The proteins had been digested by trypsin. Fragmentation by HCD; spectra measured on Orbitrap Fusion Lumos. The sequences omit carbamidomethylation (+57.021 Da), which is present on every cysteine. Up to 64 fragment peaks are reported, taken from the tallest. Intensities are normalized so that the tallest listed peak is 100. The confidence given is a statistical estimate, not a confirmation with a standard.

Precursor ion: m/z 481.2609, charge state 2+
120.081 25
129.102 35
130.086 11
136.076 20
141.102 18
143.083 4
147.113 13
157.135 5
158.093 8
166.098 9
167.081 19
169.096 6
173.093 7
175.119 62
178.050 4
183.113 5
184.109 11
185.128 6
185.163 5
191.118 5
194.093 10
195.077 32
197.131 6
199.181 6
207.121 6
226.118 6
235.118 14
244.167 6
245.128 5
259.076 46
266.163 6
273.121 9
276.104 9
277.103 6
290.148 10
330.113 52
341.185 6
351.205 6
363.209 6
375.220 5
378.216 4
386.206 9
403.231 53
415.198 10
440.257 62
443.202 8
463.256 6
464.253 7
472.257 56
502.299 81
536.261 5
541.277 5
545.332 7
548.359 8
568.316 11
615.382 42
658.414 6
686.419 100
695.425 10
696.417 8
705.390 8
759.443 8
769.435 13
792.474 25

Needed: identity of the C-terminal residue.
Arginine (R)

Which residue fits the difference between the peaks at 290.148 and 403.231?
Gap of 113.083 observed, consistent with residue mass 113.084 for leucine or isoleucine (L/I).

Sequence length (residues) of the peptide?
Length: 8 residues.

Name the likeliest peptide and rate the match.
QM(+15.99)ALVLDR 99%

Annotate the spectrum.
internal AL-CO (157.135) | y1-NH3 (158.093) | y1 (175.119) | internal AL (185.128) | b2-NH3 (259.076) | y2-NH3 (273.121) | b2 (276.104) | y2 (290.148) | b3-NH3 (330.113) | y3-NH3 (386.206) | y3 (403.231) | b4-NH3 (443.202) | precursor-H2O++ (472.257) | y4 (502.299) | b5-H2O (541.277) | y5 (615.382) | y6 (686.419)

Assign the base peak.
Assignment for m/z 686.419: y6, i.e. the last 6 residues (ALVLDR), charge 1+.

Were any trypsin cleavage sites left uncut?
Missed sites: 0.

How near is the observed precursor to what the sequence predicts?
m/z (calc) = 481.2604; error = +1.0 ppm.